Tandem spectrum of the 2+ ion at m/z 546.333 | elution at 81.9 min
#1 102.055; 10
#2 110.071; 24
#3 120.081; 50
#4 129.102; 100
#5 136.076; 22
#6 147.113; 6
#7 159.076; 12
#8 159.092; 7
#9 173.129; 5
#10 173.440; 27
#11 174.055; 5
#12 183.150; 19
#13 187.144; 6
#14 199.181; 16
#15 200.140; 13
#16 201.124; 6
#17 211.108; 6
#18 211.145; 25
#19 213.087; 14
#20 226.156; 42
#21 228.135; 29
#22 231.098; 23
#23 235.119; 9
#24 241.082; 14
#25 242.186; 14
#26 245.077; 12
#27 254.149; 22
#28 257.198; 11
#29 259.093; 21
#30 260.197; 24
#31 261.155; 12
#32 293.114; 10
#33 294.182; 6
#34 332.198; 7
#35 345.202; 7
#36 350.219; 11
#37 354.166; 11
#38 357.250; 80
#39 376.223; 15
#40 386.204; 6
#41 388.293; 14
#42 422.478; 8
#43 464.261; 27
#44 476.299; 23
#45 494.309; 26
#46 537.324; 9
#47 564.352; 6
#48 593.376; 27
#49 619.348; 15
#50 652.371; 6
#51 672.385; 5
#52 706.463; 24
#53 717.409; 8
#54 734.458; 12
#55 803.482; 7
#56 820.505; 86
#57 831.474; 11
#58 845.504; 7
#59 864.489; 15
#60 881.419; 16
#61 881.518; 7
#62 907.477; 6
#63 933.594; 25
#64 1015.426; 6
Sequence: GTINIVHPKL
Posterior probability: 99%
Modifications: none
Elemental formula: C50H86N14O13
Theoretical neutral mass: 1090.6499 Da
Matched intensity: 39%
Bonds covered: 7 of 9
Organism: Homo sapiens
Residues whose order the peaks leave open: G1-T2, K9-L10
Assigned peaks:
#1 102.055; 10 ?
#2 110.071; 24 immonium H
#3 120.081; 50 ?
#4 129.102; 100 ?
#5 136.076; 22 ?
#6 147.113; 6 ?
#7 159.076; 12 b2+
#8 159.092; 7 ?
#9 173.129; 5 ?
#10 173.440; 27 ?
#11 174.055; 5 ?
#12 183.150; 19 ?
#13 187.144; 6 ?
#14 199.181; 16 ?
#15 200.140; 13 ?
#16 201.124; 6 ?
#17 211.108; 6 ?
#18 211.145; 25 ?
#19 213.087; 14 ?
#20 226.156; 42 ?
#21 228.135; 29 ?
#22 231.098; 23 ?
#23 235.119; 9 ?
#24 241.082; 14 ?
#25 242.186; 14 y2-H2O+
#26 245.077; 12 ?
#27 254.149; 22 b3-H2O+
#28 257.198; 11 ?
#29 259.093; 21 ?
#30 260.197; 24 y2+
#31 261.155; 12 ?
#32 293.114; 10 ?
#33 294.182; 6 ?
#34 332.198; 7 ?
#35 345.202; 7 ?
#36 350.219; 11 internal IVH
#37 354.166; 11 ?
#38 357.250; 80 y3+
#39 376.223; 15 ?
#40 386.204; 6 b4+
#41 388.293; 14 ?
#42 422.478; 8 ?
#43 464.261; 27 internal NIVH
#44 476.299; 23 y4-H2O+
#45 494.309; 26 y4+
#46 537.324; 9 precursor-H2O++
#47 564.352; 6 ?
#48 593.376; 27 y5+
#49 619.348; 15 ?
#50 652.371; 6 ?
#51 672.385; 5 ?
#52 706.463; 24 y6+
#53 717.409; 8 b7-H2O+
#54 734.458; 12 ?
#55 803.482; 7 y7-NH3+
#56 820.505; 86 y7+
#57 831.474; 11 ?
#58 845.504; 7 ?
#59 864.489; 15 ?
#60 881.419; 16 ?
#61 881.518; 7 ?
#62 907.477; 6 ?
#63 933.594; 25 y8+
#64 1015.426; 6 ?

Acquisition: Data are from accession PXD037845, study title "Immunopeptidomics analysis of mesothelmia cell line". Species sampled: Homo sapiens. No protease was added before measurement. Recorded on Orbitrap Fusion.